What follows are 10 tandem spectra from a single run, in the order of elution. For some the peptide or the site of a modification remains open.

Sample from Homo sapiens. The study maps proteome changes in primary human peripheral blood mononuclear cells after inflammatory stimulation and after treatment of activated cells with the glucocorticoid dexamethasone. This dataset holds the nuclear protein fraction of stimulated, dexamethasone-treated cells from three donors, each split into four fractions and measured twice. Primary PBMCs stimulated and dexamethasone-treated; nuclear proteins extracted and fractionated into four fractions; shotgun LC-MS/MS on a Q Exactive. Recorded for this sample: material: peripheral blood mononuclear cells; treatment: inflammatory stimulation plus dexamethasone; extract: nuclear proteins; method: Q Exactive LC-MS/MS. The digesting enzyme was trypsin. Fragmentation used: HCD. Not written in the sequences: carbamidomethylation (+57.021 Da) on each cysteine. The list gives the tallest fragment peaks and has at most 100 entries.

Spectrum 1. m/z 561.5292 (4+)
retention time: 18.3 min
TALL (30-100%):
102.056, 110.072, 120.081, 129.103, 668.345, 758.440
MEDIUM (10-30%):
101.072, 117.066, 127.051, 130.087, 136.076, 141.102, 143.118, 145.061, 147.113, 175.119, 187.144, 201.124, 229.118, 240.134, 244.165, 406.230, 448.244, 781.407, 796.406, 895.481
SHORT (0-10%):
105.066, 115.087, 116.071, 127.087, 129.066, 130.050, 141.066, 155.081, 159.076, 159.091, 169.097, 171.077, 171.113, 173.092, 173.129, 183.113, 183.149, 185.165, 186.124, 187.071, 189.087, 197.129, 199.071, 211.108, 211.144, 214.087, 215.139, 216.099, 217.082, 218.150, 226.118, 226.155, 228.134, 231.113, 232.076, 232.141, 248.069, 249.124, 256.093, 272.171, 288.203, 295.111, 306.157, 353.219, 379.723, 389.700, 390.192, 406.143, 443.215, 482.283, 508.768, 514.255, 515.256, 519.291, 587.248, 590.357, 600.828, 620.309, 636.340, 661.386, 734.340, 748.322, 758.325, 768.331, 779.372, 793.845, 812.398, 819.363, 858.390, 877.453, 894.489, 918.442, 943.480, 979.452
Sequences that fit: {"GSEFM[Oxidation]FEKAPAHHPAAISTAK": "90%"}
PTMs: oxidation on M5
Bonds covered: 9 of 20
Stretches of unproven order: G1-S2, E3-K8, P10-H13, A16-I17, S18-T19
Peak assignments:
102.056	imm E
110.072	imm H
117.066	a2
120.081	imm F
127.051	b2-H2O
129.103	y1-H2O
130.087	y1-NH3
145.061	b2
147.113	y1
201.124	y2-NH3
218.150	y2
240.134	internal-APA
256.093	b3-H2O
306.157	internal-PAH
353.219	internal-PAAI
379.723	y8^2
406.230	y4
443.215	internal-PAHH
590.357	y6
600.828	y12^2
636.340	y13^2
661.386	y7
758.440	y8
979.452	b9-CH4SO

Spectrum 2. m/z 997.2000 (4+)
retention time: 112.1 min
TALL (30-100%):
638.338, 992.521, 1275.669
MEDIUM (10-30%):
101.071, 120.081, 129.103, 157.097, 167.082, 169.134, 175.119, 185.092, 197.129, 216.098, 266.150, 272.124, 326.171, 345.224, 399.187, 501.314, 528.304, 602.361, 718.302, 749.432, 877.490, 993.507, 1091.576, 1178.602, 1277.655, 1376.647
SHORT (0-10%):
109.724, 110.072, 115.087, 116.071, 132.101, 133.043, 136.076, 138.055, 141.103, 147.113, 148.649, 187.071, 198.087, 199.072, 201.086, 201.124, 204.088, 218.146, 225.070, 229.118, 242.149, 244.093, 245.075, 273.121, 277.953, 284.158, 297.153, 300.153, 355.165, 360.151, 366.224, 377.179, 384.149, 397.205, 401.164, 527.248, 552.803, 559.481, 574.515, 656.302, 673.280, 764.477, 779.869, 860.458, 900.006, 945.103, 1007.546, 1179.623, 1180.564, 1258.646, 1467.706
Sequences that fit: {"GDVEGSQSQDEGEGSGESERGSGSQSSVPSVDQFTGVGIR isolated at M+1": "90%"}
PTMs: none
Bonds covered: 13 of 39
Stretches of unproven order: G1-V3, G5-Q7, S8-V28, G36-V37, G38-I39
Peak assignments:
101.071	imm Q
120.081	imm F
129.103	internal-GV-CO
157.097	internal-GV
167.082	internal-PS-H2O
169.134	internal-VP-CO
175.119	y1
185.092	internal-PS
187.071	internal-EG
197.129	internal-VP
198.087	internal-SQ-H2O
201.124	internal-VE-CO
216.098	internal-SQ
229.118	internal-VE
244.093	internal-QD
245.075	internal-DE
266.150	internal-SVP-H2O
272.124	b3
273.121	internal-GSQ
284.158	internal-SVP
345.224	y3
360.151	internal-GSQS
377.179	internal-QFT
399.187	internal-PSVD
401.164	b4
501.314	y5
527.248	internal-PSVDQ
602.361	y6
638.338	y12^2
673.280	b7
749.432	y7
860.458	y8-NH3
877.490	y8
992.521	y9
1091.576	y10
1178.602	y11
1258.646	y12-NH3
1275.669	y12

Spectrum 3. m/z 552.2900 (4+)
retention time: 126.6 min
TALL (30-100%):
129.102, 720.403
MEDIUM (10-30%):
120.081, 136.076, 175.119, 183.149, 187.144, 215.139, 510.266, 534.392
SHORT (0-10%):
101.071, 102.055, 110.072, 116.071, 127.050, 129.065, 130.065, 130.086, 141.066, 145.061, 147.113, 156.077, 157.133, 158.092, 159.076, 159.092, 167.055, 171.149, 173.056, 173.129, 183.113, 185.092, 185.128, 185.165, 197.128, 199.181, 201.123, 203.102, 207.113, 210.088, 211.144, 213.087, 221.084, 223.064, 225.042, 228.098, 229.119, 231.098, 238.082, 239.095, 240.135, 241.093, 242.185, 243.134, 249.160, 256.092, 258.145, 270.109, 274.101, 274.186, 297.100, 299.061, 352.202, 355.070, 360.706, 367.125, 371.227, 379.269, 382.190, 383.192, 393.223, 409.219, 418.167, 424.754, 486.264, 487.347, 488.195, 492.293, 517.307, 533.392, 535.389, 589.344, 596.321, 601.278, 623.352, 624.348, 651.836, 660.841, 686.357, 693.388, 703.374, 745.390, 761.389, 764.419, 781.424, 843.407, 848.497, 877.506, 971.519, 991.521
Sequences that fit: {"DGTELELKEN[Deamidated]DIKPLTSFR": "80%", "DGTELELKENDIKPLTSFR isolated at M+1": "10%"}
A deamidated peptide is hard to tell from a heavier isotope of the unmodified one.
Peak assignments (top candidate):
102.055	imm E
120.081	imm F
145.061	a2
158.092	y1-NH3
173.056	b2
175.119	y1
256.092	b3-H2O
274.101	b3
360.706	y6^2
371.227	internal-ELK
409.219	y3
424.754	y7^2
488.195	internal-KEN[Deamidated]D
510.266	y4
596.321	y10^2
623.352	y5
651.836	y11-H2O^2
660.841	y11^2
703.374	y6-NH3
720.403	y6
781.424	y13^2
848.497	y7

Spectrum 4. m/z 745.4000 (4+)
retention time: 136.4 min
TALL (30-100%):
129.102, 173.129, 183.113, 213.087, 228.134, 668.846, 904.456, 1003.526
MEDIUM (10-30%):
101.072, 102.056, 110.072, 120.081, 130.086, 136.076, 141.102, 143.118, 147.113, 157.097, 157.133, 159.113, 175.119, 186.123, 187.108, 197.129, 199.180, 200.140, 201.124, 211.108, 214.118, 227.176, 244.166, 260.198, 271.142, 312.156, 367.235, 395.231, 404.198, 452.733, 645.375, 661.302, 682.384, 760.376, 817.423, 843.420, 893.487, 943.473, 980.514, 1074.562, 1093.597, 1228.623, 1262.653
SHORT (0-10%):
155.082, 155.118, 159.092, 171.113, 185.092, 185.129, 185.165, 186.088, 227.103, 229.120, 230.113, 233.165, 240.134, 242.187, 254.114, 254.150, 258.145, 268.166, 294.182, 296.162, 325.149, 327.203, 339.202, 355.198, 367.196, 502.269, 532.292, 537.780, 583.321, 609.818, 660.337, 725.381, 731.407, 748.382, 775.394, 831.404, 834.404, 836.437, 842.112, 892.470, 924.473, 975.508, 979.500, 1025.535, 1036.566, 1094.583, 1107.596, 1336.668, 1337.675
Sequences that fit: {"LNVGAPDVTLRGPSLQGDLAVSGDIKCPK isolated at M+1": "85%", "something unlisted": "15%"}
PTMs: only the fixed ones
Bonds covered: 11 of 28
Stretches of unproven order: L1-N2, G4-L19, G23-D24
Peak assignments:
101.072	imm Q
129.102	y1-H2O
130.086	y1-NH3
147.113	y1
200.140	a2
211.108	b2-NH3
228.134	b2
240.134	internal-AVS-H2O
244.166	y2
258.145	internal-AVS
271.142	internal-NVG
312.156	internal-PDV
327.203	b3
355.198	internal-GPSL
367.196	b4-NH3
404.198	y3
452.733	y8^2
502.269	y9^2
532.292	y4
537.780	y10^2
645.375	y5
682.384	internal-PDVTLR
817.423	y7
904.456	y8
1003.526	y9
1074.562	y10

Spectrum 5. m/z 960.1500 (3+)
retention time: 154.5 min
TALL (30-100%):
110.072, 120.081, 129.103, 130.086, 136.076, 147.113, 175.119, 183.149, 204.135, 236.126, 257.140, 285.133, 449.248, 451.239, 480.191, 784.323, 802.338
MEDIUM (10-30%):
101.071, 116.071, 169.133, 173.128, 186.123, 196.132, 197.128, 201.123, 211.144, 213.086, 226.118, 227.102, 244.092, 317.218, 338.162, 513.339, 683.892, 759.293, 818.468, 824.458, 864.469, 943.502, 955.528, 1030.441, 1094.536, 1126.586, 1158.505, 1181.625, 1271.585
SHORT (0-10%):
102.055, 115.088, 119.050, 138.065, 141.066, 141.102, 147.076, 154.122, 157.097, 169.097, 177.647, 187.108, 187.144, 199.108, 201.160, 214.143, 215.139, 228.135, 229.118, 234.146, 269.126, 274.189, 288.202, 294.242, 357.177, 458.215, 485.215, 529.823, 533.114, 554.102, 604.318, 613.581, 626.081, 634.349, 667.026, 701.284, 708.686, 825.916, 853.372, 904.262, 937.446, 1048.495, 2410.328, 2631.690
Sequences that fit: {"HFAESETLDQLPLTNPEHFGTPVIGK isolated at M+1": "55%", "HFAESETLDQLPLTN[Deamidated]PEHFGTPVIGK": "35%"}
A deamidated peptide is hard to tell from a heavier isotope of the unmodified one.
Peak assignments (top candidate):
101.071	imm Q
102.055	imm E
110.072	imm H
120.081	imm F
129.103	y1-H2O
130.086	y1-NH3
147.113	y1
186.123	y2-H2O
187.108	y2-NH3
204.135	y2
257.140	a2
285.133	b2
317.218	y3
338.162	b3-H2O
357.177	internal-LDQ
458.215	b8^2
485.215	b4
513.339	y5
701.284	b6
784.323	b7-H2O
802.338	b7
818.468	y8
955.528	y9
1030.441	b9
1158.505	b10
1181.625	y11
1271.585	b11

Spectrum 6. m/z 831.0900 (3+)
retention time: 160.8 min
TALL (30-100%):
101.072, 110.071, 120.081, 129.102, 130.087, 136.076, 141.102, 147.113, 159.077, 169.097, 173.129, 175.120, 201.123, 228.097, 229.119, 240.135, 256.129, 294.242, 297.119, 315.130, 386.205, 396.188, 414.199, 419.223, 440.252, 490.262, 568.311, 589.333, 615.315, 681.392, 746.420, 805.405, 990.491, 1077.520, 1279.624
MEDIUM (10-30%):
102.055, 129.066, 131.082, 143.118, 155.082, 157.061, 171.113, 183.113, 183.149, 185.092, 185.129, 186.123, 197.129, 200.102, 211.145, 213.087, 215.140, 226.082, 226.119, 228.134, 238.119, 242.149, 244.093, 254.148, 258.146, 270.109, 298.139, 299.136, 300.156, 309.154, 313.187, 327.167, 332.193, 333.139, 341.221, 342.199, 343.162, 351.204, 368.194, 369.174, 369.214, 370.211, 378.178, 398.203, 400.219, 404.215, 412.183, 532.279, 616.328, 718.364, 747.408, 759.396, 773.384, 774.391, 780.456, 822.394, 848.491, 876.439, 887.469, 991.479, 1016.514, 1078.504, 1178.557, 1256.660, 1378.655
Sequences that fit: {"ASSSVPASLAQ[Deamidated]LVTTSNASEVASGQK": "90%", "ASSSVPASLAQLVTTSNASEVASGQK isolated at M+1": "10%"}
A deamidated peptide is hard to tell from a heavier isotope of the unmodified one.
PTMs: deamidation on Q11
Bonds covered: 15 of 25
Stretches of unproven order: A1-S2, V5-L12, G24-Q25
Peak assignments (top candidate):
101.072	imm Q
102.055	imm E
129.102	y1-H2O
130.087	y1-NH3
131.082	a2
147.113	y1
159.077	b2
228.097	b3-H2O
238.119	internal-PAS-H2O
256.129	internal-PAS
258.146	y2-NH3
300.156	internal-EVA
315.130	b4-H2O
332.193	y3
333.139	b4
369.214	internal-PASL
414.199	b5-H2O
419.223	y4
440.252	internal-PASLA
490.262	y5
589.333	y6
718.364	y7
805.405	y8
876.439	y9
990.491	y10
1077.520	y11
1178.557	y12
1279.624	y13
1378.655	y14

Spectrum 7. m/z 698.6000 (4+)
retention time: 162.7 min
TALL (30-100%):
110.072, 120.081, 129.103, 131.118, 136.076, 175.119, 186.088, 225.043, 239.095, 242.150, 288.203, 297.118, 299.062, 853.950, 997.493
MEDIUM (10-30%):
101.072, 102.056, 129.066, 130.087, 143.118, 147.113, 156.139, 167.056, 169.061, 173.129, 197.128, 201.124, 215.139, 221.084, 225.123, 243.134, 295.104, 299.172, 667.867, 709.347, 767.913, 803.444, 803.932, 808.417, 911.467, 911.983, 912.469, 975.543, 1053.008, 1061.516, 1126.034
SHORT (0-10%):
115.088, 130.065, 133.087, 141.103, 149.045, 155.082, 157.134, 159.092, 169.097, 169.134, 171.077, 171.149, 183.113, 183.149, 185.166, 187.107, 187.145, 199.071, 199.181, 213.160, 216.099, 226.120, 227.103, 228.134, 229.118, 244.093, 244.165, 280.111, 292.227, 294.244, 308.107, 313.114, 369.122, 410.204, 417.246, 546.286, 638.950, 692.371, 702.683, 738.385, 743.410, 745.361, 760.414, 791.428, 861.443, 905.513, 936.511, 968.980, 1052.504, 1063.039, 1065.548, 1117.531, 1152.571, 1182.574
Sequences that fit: {"LQGQ[Deamidated]LEQGDDTAAERLEKVYEELR": "75%", "LQGQLEQGDDTAAERLEKVYEELR isolated at M+1": "20%"}
A deamidated peptide is hard to tell from a heavier isotope of the unmodified one.
Peak assignments (top candidate):
101.072	imm Q
102.056	imm E
136.076	imm Y
175.119	y1
225.123	b2-NH3
242.150	b2
288.203	y2
299.172	b3
410.204	b4-H2O
417.246	y3
546.286	y4
667.867	y10^2
709.347	y5
767.913	y12^2
803.444	y13^2
808.417	y6
853.950	y14^2
911.467	y15^2
936.511	y7
968.980	y16^2
997.493	y17^2
1052.504	y18-H2O^2
1053.008	y18-NH3^2
1061.516	y18^2
1065.548	y8
1117.531	y19-NH3^2
1126.034	y19^2
1182.574	y20^2

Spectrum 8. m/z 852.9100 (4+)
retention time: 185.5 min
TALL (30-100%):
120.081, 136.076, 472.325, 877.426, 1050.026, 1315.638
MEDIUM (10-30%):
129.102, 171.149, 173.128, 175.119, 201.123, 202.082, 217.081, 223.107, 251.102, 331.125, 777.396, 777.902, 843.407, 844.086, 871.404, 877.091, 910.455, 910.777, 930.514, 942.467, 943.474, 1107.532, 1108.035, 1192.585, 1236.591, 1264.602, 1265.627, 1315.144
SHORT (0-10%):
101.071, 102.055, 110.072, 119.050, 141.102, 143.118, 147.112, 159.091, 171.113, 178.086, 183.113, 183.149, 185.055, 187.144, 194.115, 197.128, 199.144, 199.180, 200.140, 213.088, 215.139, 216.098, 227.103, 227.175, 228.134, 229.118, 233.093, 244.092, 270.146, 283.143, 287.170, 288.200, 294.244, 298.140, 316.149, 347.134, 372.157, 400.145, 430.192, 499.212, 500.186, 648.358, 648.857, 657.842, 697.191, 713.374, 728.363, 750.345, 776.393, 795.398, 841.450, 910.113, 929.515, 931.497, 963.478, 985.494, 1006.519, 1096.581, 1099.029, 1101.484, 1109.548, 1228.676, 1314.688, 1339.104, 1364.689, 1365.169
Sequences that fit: {"YSNSEVVTGSGLDSQKSDEEYRELFDLALR isolated at M+1": "80%", "YSN[Deamidated]SEVVTGSGLDSQKSDEEYRELFDLALR": "5%"}
A deamidated peptide is hard to tell from a heavier isotope of the unmodified one.
Peak assignments (top candidate):
101.071	imm Q
102.055	imm E
120.081	imm F
136.076	imm Y
143.118	internal-GL-CO
171.113	internal-GL
171.149	internal-VV-CO
173.128	internal-VT-CO
175.119	y1
183.113	internal-VT-H2O
199.144	internal-VV
201.123	internal-VT
202.082	internal-SN
216.098	internal-SQ
217.081	internal-SE
223.107	a2
229.118	internal-EV
233.093	b2-H2O
251.102	b2
288.200	y2
298.140	internal-SEV-H2O
316.149	internal-SEV
331.125	internal-NSE
347.134	b3-H2O
430.192	internal-NSEV
472.325	y4
648.358	y10^2
648.857	y10^2 13C
776.393	y19^3
777.396	y12^2
777.902	y12^2 13C
795.398	y20^3
843.407	y22^3
877.091	y23^3
877.426	y23^3 13C
910.113	y24^3
910.455	y24^3 13C
942.467	y15^2
1006.519	y16^2
1050.026	y17^2
1099.029	y18-NH3^2
1107.532	y18^2
1108.035	y18^2 13C
1192.585	y20^2
1264.602	y22^2
1315.144	y23^2
1315.638	y23^2 13C
1364.689	y24^2

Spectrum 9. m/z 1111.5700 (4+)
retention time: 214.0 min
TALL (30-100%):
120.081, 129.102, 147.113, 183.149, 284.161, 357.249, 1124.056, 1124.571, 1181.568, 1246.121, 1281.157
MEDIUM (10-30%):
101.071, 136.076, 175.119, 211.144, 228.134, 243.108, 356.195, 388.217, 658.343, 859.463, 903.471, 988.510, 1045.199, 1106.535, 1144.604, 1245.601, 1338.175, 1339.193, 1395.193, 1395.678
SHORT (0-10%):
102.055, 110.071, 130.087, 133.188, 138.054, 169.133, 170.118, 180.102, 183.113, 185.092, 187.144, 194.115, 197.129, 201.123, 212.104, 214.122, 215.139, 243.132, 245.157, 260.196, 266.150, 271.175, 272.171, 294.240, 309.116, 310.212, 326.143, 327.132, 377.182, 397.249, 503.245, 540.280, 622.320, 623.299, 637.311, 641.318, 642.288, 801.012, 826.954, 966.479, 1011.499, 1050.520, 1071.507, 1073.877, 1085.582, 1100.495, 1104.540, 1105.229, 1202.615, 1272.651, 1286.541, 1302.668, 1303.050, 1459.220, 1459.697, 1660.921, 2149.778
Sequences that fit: {"N[Deamidated]CKLPITQRLSTLQDIAKDFPRGEESLETLEEQSAGVIR": "55%", "NCKLPITQRLSTLQDIAKDFPRGEESLETLEEQSAGVIR isolated at M+1": "20%", "NCKLPITQ[Deamidated]RLSTLQDIAKDFPRGEESLETLEEQSAGVIR": "10%", "NCKLPITQRLSTLQ[Deamidated]DIAKDFPRGEESLETLEEQSAGVIR": "5%"}
Peak assignments (top candidate):
101.071	imm Q
102.055	imm E
120.081	imm F
175.119	y1
271.175	y2-NH3
859.463	y8
988.510	y9
1050.520	y19^2
1124.056	y20^2
1181.568	y21^2
1202.615	y11
1245.601	y22^2
1272.651	y23-NH3^2
1281.157	y23^2
1395.193	y25^2
1459.220	y26^2

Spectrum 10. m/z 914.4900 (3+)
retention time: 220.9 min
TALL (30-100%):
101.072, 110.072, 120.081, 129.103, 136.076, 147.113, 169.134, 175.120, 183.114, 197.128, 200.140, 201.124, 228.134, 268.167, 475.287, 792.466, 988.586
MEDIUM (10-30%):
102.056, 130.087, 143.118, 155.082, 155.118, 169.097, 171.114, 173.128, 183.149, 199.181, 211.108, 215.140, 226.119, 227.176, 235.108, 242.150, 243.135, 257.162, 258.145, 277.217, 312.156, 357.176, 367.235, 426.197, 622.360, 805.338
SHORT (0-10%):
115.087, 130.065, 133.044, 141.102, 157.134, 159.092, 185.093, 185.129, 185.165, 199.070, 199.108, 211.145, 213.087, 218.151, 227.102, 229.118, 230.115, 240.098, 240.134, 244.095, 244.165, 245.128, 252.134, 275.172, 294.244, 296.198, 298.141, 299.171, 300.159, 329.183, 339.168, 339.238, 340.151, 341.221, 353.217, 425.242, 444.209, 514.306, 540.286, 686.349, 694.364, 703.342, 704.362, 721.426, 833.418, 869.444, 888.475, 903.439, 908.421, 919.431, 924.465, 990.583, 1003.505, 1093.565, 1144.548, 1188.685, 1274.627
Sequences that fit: {"NLESLYFSNNKLESLPVAVFSLQK isolated at M+1": "80%", "something unlisted": "20%"}
Peak assignments:
101.072	imm Q
102.056	imm E
120.081	imm F
129.103	y1-H2O
130.087	y1-NH3
136.076	imm Y
147.113	y1
200.140	a2
211.108	b2-NH3
228.134	b2
257.162	y2-H2O
258.145	y2-NH3
268.167	internal-PVA
275.172	y2
329.183	a3
339.168	b3-H2O
340.151	b3-NH3
357.176	b3
367.235	internal-PVAV
426.197	b4-H2O
444.209	b4
475.287	y4
514.306	internal-PVAVF
622.360	y5
703.342	b6-NH3
721.426	y6
792.466	y7
988.586	y9
1188.685	y11